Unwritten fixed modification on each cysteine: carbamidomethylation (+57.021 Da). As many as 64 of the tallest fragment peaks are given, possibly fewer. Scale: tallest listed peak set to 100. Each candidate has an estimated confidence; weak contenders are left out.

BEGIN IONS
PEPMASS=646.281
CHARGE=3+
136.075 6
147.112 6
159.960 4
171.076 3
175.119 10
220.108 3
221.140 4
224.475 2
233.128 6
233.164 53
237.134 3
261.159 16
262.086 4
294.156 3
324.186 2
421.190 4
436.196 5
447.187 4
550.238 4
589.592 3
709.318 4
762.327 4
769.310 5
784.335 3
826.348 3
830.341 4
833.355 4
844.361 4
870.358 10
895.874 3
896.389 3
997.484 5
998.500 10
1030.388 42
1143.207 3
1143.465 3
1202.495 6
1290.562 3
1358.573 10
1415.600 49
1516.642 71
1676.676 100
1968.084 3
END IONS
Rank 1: no confident match

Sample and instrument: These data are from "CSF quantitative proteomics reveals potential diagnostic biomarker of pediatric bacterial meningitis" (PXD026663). Sample origin: Homo sapiens. Sample details: material: cerebrospinal fluid. Digestion was done with trypsin. These spectra were measured on Q Exactive. The software merged each recognised isotope cluster into one peak at charge 1.